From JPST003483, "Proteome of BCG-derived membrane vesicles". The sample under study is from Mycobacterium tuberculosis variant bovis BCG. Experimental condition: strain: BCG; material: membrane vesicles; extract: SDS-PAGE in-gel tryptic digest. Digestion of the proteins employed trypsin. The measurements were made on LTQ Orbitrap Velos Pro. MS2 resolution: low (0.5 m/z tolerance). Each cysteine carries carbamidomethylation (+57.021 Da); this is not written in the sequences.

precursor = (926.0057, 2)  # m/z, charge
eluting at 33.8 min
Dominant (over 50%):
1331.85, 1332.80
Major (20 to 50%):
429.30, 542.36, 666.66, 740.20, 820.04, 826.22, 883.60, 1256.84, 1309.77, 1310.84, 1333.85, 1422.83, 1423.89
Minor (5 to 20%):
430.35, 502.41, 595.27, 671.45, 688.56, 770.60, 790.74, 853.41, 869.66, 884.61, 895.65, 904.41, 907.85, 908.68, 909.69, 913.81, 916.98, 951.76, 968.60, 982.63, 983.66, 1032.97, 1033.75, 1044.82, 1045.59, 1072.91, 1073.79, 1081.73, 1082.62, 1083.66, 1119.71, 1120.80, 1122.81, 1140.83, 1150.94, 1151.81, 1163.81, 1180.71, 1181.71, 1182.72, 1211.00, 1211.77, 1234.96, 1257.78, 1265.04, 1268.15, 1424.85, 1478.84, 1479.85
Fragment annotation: y4 429.30, y5 +L 542.36, y6 +E 671.45, y7 +V 770.60, y8 +L 883.60, y9 +V 982.63, y10 +H 1119.71, y12 +PD 1331.85, y12^2+ 666.66, y13 +F 1478.84, y13^2+ 740.20, y14^2+ +T 790.74, y15^2+ +A 826.22, b9 968.60, b10 +L 1081.73, b11 +V 1180.71, b12 +E 1309.77, b13 +L 1422.83, b5-H2O 502.41, p-H2O^2+ 916.98, y4 isotope 430.35, y8 isotope 884.61, y9 isotope 983.66, b10 isotope 1082.62, y10 isotope 1120.80, b11 isotope 1181.71, b12 isotope 1310.84, y12 isotope 1332.80, b13 isotope 1423.89, y13 isotope 1479.85
Rank 1: LSATFPDHVLVELPNAK, 99%
Modifications: none | Bonds covered: 11 of 16 | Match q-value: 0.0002 | Protein match: Haloalkane dehalogenase 2 (dhmA2, P9WMS1) | Residues: 250-266 | Taxon: Mycobacterium tuberculosis